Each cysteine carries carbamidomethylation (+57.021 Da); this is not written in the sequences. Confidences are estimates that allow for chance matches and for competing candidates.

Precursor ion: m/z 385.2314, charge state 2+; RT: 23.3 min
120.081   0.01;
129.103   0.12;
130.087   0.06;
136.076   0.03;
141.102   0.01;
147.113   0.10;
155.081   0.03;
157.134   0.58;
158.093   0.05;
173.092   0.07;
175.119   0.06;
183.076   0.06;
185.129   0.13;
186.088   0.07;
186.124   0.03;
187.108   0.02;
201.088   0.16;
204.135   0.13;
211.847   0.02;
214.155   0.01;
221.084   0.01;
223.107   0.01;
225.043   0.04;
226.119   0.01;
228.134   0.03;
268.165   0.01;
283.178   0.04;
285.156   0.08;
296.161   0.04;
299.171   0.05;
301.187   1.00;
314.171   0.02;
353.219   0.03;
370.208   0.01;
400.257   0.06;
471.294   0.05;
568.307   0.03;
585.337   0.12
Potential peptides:
1. ALNAVPGK (99%)
PTMs: none
Precursor error: -1.5 ppm
Matched intensity: 82%
Backbone bonds with an ion: 6 of 7
Organism: Clostridioides difficile
Stretches of unproven order: A1-L2
Assignments: 147.11 -> y1, 204.14 -> y2, 301.19 -> y3, 400.26 -> y4, 471.29 -> y5, 585.34 -> y6, 185.13 -> b2, 299.17 -> b3, 370.21 -> b4, 129.10 -> y1-18, 130.09 -> y1-17, 186.12 -> y2-18, 187.11 -> y2-17, 283.18 -> y3-18, 568.31 -> y6-17, 157.13 -> a2, 155.08 -> internal-PG, 158.09 -> internal-NA-28, 186.09 -> internal-NA, 228.13 -> internal-LN, 268.17 -> internal-AVP, 285.16 -> internal-NAV

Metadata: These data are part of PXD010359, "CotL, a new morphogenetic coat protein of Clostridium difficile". The sample under study is from Clostridioides difficile 630. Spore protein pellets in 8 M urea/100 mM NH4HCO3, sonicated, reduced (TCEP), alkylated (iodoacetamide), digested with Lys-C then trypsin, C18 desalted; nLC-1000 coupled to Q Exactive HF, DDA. Conditions of this sample: strain: 630; material: spores; extract: total spore proteins, urea 8 M. Proteins were cut into peptides with trypsin. Peptides were fragmented with HCD and the spectra were recorded on Q Exactive HF.